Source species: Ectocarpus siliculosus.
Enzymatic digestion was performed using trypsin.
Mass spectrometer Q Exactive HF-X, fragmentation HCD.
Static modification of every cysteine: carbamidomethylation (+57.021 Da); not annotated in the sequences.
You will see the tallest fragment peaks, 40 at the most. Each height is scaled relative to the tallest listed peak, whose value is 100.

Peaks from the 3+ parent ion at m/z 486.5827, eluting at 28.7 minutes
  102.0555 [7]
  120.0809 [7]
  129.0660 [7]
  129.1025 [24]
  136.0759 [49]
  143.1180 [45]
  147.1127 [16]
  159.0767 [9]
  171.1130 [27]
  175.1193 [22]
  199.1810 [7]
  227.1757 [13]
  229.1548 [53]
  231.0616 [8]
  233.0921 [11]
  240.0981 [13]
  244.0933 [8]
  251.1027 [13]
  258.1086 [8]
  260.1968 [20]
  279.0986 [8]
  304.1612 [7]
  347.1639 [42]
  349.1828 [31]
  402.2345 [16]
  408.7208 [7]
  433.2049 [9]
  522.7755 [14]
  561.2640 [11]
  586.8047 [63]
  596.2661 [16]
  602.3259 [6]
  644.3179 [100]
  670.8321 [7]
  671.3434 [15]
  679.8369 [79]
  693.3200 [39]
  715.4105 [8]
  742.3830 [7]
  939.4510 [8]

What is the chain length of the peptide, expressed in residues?
Number of residues: 14.

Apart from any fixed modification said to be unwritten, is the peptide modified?
None to report.

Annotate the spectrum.
102.0555	E immonium
129.0660	int GA
143.1180	a2
171.1130	b2
175.1193	y1
244.0933	int ADG
349.1828	y3
408.7208	y7^2+
522.7755	y9^2+
561.2640	y5
586.8047	y11^2+
644.3179	y12^2+
670.8321	y13-18^2+
679.8369	y13^2+

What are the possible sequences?
VADGAVERVPDSSR (confidence 99%)

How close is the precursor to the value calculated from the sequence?
The theoretical m/z is 486.5829, which gives an error of -0.5 ppm.

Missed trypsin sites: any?
The missed-cleavage count is 1, with no cut after R8.

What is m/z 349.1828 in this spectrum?
What appears at m/z 349.1828 is y3, namely the last 3 residues (SSR), charge 1+.

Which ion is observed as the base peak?
m/z 644.3179 represents y12^2+, namely the last 12 residues (DGAVERVPDSSR), charge 2+.